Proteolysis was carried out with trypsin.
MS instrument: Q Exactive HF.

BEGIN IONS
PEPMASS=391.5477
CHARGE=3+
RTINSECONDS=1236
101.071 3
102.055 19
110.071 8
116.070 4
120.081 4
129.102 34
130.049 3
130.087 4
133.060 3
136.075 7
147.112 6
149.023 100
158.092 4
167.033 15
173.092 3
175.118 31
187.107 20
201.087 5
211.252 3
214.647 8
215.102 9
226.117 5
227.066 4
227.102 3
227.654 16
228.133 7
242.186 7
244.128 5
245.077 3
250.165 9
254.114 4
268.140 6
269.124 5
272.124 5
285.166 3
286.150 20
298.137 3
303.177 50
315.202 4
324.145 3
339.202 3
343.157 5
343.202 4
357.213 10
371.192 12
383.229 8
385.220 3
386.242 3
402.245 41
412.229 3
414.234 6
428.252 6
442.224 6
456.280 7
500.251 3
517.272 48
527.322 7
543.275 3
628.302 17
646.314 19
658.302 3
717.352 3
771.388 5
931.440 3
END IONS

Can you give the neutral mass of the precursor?
1171.621 Da, calculated as (m/z − 1.00728) × 3.

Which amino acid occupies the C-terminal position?
Arginine [R].

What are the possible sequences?
LKDVAEDVQR (prob. 99%)

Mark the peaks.
101.071 [Q immonium], 102.055 [E immonium], 158.092 [y(1)-NH3+], 173.092 [internal-AE-CO], 175.118 [y(1)+], 187.107 [internal-DV-CO], 201.087 [internal-AE], 215.102 [internal-DV], 227.066 [internal-ED-H2O], 228.133 [internal-VQ], 242.186 [b(2)+], 244.128 [internal-KD], 245.077 [internal-ED], 285.166 [y(2)-H2O+], 286.150 [y(2)-NH3+], 303.177 [y(2)+], 339.202 [b(3)-H2O+], 357.213 [b(3)+], 385.220 [y(3)-NH3+], 402.245 [y(3)+], 414.234 [internal-KDVA], 456.280 [b(4)+], 517.272 [y(4)+], 527.322 [b(5)+], 628.302 [y(5)-H2O+], 646.314 [y(5)+], 717.352 [y(6)+], 771.388 [b(7)+], 931.440 [y(8)+]